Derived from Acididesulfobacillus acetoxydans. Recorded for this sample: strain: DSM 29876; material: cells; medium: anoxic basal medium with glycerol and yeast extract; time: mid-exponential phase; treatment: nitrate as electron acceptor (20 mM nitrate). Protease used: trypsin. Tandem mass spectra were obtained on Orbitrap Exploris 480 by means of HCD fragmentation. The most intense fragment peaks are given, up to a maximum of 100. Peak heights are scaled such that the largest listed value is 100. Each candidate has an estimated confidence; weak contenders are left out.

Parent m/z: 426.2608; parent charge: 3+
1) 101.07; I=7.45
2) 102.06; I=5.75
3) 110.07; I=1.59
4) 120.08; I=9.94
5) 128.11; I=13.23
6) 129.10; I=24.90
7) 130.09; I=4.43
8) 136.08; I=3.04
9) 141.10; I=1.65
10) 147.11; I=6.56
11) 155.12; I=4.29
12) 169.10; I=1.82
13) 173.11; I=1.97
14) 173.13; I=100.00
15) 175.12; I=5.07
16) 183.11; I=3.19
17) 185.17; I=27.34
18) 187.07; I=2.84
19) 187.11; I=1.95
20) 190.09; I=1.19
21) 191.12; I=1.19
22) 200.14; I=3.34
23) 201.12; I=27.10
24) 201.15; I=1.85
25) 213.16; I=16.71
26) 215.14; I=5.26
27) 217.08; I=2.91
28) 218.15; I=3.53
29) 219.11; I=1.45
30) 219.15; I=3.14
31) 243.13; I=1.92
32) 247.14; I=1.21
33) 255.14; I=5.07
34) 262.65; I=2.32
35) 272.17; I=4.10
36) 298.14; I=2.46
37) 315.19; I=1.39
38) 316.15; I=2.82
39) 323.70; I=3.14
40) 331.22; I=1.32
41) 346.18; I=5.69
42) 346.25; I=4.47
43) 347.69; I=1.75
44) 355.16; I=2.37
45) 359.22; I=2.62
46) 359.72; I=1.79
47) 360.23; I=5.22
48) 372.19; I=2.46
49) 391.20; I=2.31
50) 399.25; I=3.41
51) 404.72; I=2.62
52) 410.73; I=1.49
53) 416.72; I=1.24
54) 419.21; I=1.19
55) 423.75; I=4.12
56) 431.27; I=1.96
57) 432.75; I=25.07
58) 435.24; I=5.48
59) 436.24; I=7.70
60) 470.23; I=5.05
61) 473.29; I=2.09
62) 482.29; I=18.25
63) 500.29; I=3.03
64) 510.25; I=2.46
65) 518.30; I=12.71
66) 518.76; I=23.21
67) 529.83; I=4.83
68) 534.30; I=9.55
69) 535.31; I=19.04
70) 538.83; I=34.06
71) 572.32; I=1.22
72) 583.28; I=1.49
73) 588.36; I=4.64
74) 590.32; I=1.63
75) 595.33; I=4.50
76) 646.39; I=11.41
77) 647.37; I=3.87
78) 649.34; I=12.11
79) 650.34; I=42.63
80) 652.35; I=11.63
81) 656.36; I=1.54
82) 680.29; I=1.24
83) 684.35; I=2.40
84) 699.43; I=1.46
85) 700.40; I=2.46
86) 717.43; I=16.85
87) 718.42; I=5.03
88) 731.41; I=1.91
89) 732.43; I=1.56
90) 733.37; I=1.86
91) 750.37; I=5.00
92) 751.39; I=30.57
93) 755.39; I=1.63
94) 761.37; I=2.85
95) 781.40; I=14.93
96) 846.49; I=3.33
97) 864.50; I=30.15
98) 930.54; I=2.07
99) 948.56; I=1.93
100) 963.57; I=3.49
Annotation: y1 at 147.11, y2 at 218.15, y3 at 346.25, y5 at 518.30, y6 at 646.39, y6++ at 323.70, y7 at 717.43, y7++ at 359.22, y8 at 864.50, y8++ at 432.75, y9 at 963.57, y9++ at 482.29, y10++ at 538.83, y11++ at 588.36, b2 at 201.12, y1-H2O at 129.10, y1-NH3 at 130.09, y2-H2O at 200.14, y5-H2O at 500.29, y6-NH3++ at 315.19, y7-H2O at 699.43, y7-NH3 at 700.40, y8-H2O at 846.49, y8-H2O++ at 423.75, y9-H2O++ at 473.29, y10-H2O++ at 529.83, b2-H2O at 183.11, a2 at 173.13, int. VL-CO at 185.17, int. FA-CO at 191.12, int. VL at 213.16, int. FA at 219.11, int. VF-CO at 219.15, int. VF at 247.14, int. LVF at 360.23, int. AKGD at 372.19, int. LVFA at 431.27, imm F at 120.08
Shortlist: {"TVLVFAKGDKAK": "near certain"}
Molecular formula: C59H101N15O16
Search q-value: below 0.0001
Species: Acididesulfobacillus acetoxydans
Observed mass: 1275.761 Da
Likely co-fragmented peptide: VTDVYPR, 2+, precursor 425.23. Ions: y1 at 175.12, y2 at 272.17, b3 at 316.15, y3 at 435.24, y4 at 534.30, y5 at 649.34